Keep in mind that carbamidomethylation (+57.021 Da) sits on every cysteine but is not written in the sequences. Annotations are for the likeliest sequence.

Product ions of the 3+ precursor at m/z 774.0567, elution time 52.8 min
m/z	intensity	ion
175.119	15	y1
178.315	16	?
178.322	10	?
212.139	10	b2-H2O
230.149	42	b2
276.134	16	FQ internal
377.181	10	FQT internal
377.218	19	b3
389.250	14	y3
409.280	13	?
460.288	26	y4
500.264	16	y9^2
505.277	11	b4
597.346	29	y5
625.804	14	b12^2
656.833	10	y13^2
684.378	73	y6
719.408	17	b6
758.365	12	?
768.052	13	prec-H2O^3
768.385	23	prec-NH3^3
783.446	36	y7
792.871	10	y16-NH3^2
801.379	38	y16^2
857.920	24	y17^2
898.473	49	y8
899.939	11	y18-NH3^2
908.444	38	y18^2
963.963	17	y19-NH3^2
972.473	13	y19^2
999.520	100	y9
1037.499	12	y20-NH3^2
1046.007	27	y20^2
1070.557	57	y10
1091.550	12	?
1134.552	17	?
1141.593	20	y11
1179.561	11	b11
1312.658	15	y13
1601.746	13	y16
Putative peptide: TKFQTLSSDGNAATDVSHATIR
Chance of being right: 0.99
Also possible: none in contention
Chemical formula: C97H158N30O36 | Calculated monoisotopic mass: 2319.1455 Da | Matched intensity: 91% | Observed mass: 2319.148 Da

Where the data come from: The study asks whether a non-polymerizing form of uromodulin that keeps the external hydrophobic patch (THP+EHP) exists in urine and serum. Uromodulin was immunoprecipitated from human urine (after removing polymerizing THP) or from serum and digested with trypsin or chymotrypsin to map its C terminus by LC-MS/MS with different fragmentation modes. Protease used: trypsin. Note that fragmentation was by HCD.